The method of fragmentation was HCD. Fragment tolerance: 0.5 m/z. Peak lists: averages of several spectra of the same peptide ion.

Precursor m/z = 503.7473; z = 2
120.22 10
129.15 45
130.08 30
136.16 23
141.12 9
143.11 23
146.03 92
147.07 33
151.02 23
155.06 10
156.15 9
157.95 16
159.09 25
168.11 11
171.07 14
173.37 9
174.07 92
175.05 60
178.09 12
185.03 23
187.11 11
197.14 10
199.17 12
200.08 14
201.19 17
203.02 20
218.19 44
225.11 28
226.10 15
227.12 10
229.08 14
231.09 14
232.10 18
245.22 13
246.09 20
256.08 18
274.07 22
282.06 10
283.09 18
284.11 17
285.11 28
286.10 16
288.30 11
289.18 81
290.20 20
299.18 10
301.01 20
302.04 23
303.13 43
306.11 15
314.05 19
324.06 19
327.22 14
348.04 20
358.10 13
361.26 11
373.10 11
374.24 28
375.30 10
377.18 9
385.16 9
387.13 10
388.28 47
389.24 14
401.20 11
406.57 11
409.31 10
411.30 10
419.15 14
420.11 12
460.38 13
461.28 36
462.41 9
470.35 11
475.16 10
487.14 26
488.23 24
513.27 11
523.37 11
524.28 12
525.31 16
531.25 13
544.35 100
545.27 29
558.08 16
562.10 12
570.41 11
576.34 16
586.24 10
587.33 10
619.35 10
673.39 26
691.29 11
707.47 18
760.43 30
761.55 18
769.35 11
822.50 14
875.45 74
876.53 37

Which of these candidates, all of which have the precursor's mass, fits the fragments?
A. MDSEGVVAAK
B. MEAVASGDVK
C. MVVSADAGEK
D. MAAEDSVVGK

A fits best.

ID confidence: 99%
Identified fragments: {"544.35": "y6", "289.18": "y3", "875.45": "y9", "388.28": "y4", "129.15": "y1-H2O", "218.19": "y2", "876.53": "y9 M+1", "760.43": "y8", "545.27": "y6 M+1", "673.39": "y7", "761.55": "y8 M+1", "306.11": "a3", "229.08": "b2-H2O", "389.24": "y4 M+1"}